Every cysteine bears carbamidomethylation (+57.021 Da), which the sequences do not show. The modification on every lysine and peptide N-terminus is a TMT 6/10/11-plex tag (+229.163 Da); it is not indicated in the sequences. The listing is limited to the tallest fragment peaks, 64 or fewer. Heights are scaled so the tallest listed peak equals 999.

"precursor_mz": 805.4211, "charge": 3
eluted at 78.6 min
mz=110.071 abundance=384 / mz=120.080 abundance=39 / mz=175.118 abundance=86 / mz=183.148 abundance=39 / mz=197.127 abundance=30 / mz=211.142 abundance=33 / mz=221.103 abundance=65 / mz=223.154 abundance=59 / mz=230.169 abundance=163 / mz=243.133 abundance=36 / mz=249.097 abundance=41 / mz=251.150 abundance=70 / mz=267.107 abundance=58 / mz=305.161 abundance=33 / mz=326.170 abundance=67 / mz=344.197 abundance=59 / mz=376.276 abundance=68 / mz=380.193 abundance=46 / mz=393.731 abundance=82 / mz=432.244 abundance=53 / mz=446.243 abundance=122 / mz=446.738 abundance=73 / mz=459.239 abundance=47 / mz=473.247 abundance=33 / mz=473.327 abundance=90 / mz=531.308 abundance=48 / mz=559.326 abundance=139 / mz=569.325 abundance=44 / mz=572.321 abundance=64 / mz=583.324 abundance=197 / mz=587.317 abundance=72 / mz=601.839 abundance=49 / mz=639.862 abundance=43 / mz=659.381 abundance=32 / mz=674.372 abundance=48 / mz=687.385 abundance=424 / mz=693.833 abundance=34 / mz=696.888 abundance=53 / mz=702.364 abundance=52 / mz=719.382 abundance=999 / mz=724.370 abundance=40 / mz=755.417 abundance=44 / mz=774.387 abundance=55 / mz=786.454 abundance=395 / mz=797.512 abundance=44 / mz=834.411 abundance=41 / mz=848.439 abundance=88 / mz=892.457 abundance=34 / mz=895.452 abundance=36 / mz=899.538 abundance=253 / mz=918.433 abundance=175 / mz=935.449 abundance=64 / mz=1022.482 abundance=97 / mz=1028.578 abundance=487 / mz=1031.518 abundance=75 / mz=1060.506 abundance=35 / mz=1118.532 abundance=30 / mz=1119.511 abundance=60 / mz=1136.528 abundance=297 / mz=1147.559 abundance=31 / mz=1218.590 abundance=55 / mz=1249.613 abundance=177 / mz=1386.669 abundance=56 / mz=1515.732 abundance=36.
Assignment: SEIQVLEHLNSTDPNSVFR
Estimated probability: 99%
Modified residues: only the fixed ones | Elemental formula: C102[13C]4H169N28[15N]O35 | Calculated mass: 2413.2440 Da | Mass error: -1.1 ppm | Matched intensity: 76% | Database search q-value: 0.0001 | Observed mass: 2413.241 Da | Order taken from the database: S1-E2, P14-F18
Fragment matches: imm H at 110.07, imm F at 120.08, y1 at 175.12, int HL-CO at 223.15, cleaved tag at 230.17, int EI at 243.13, int EH-H2O at 249.10, int HL at 251.15, int EH at 267.11, y2-NH3 at 305.16, int LEH at 380.19, b2 at 446.24, b3 at 559.33, b8++ at 583.32, b9++ at 639.86, b4 at 687.39, y12++ at 693.83, b10++ at 696.89, y6 at 719.38, b5 at 786.45, y7 at 834.41, b13++ at 848.44, b6 at 899.54, y8-NH3 at 918.43, y8 at 935.45, y9 at 1022.48, b7 at 1028.58, y10-NH3 at 1119.51, y10 at 1136.53, y11 at 1249.61, y12 at 1386.67
Further peaks fit a co-eluting peptide: NDISDSGIVGLQPIDFVASAHQHPVSER (4+, m/z 805.17): b2 at 459.24, b3 at 572.32, y5 at 587.32, y6 at 724.37, b8 at 1031.52, y10 at 1147.56, y11 at 1218.59

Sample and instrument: The study covers Homo sapiens and Mus musculus. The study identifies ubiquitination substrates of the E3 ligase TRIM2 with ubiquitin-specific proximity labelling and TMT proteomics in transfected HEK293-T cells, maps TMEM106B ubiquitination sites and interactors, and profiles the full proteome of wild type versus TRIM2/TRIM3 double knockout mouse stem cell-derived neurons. The digestion used trypsin. MS2 fragmentation method: HCD.